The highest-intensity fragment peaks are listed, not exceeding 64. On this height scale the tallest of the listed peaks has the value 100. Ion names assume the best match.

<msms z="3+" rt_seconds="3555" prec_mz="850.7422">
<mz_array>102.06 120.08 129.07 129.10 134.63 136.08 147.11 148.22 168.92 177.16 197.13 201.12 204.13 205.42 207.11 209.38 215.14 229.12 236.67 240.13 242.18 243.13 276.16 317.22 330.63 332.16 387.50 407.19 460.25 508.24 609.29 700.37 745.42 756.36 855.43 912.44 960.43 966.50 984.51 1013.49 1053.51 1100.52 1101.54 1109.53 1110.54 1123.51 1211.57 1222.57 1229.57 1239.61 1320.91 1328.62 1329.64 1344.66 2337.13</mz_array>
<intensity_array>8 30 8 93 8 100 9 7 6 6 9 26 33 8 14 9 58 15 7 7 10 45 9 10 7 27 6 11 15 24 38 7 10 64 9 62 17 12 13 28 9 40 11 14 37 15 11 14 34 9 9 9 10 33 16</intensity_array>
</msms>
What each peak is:
y1+	147.11
y2+	276.16
y3+	407.19
y4+	508.24
y5+	609.29
y6+	756.36
y7+	855.43
y8+	912.44
y9+	1013.49
y10+	1100.52
y11+	1229.57
y12+	1328.62
b2+	242.18
b3+	460.25
b9+	960.43
b10+	1123.51
b11+	1222.57
y1-H2O+	129.10
y11-H2O+	1211.57
int AG	129.07
int VE-CO	201.12
int VE	229.12
immonium E	102.06
immonium F	120.08
immonium Y	136.08
Sequence: IKW[+31.9898]GDAGAEYVVESTGVFTTMEK [0.90]
Mods: dioxidation on W3 | Theoretical neutral mass: 2549.1996 Da | Matched intensity: 61% | Backbone bonds with an ion: 16 of 22 | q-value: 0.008 | From protein: Glyceraldehyde-3-phosphate dehydrogenase (GAPDH, P04406) | Position in protein: 85-107 | Order not fixed by the main ion series: I1-K2, G4-E9

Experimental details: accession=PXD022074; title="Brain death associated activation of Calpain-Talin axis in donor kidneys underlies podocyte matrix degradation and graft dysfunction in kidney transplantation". Sampled organism(s): Homo sapiens. The sample: run type: fraction series; material: kidney cortex biopsy, pooled; fraction: gel slice 16. Proteins were digested with trypsin. The instrument was Q Exactive HF.